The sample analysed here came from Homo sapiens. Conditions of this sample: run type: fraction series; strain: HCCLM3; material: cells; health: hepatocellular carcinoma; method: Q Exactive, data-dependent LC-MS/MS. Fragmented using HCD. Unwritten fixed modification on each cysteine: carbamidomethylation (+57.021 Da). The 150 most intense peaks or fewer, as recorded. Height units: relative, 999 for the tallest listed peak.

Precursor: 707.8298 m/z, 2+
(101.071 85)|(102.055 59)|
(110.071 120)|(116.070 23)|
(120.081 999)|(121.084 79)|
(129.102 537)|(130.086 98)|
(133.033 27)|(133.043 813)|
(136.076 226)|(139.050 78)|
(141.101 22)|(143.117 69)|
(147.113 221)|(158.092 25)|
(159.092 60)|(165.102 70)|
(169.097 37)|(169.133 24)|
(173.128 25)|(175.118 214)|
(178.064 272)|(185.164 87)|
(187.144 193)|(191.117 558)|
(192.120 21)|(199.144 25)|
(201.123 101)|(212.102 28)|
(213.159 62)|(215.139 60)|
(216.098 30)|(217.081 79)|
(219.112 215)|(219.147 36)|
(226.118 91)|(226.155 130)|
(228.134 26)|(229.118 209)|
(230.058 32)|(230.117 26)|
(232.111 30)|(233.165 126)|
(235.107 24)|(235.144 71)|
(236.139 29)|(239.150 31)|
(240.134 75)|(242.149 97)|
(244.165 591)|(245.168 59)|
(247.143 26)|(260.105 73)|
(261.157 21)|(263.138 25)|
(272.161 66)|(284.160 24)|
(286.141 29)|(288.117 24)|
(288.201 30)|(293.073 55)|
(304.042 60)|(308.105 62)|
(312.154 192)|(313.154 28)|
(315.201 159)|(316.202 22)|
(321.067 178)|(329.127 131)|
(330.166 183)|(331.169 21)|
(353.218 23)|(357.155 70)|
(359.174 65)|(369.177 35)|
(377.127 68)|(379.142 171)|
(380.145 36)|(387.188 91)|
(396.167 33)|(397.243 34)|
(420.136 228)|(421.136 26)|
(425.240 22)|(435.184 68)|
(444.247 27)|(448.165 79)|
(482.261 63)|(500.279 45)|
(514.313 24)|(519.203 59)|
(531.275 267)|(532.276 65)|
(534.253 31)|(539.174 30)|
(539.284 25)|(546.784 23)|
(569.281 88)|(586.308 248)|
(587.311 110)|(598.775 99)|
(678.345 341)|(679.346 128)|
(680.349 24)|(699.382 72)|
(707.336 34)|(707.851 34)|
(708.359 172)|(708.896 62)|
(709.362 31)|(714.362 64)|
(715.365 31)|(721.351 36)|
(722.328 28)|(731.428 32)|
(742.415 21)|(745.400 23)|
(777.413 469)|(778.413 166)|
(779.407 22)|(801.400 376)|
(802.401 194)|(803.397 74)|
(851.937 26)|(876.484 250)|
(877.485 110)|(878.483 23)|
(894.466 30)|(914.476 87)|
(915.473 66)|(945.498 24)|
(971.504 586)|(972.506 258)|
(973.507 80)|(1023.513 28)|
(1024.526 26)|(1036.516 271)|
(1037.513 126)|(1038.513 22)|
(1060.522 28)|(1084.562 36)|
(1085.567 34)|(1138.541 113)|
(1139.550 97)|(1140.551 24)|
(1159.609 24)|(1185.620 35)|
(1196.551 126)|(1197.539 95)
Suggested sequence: AFCCVVFSEAPK - 99%
Modifications: only the fixed ones; Chemical formula: C63H95N15O18S2; Calculated monoisotopic mass: 1413.6421 Da; Precursor mass error: +2.1 ppm; Intensity explained: 48%; Backbone bonds with an ion: 10 of 11; Order not shown by the fragments: A1-F2
Ion assignments:
102.06 immonium E
120.08 immonium F
121.08 immonium F isotope
129.10 y1-H2O
130.09 y1-NH3
133.04 immonium C(cam)
147.11 y1
191.12 a2
192.12 a2 isotope
219.11 b2
226.16 y2-H2O
244.17 y2
245.17 y2 isotope
288.12 internal SEA
315.20 y3
316.20 y3 isotope
359.17 internal CVV
379.14 b3
380.15 b3 isotope
420.14 internal CCV
421.14 internal CCV isotope
435.18 internal FSEA
444.25 y4
519.20 internal CCVV
531.28 y5
532.28 y5 isotope
539.17 b4
598.78 y10^2
678.35 y6
679.35 y6 isotope
680.35 y6 2nd isotope
777.41 y7
778.41 y7 isotope
876.48 y8
877.49 y8 isotope
878.48 y8 2nd isotope
1036.52 y9
1037.51 y9 isotope
1038.51 y9 2nd isotope
1196.55 y10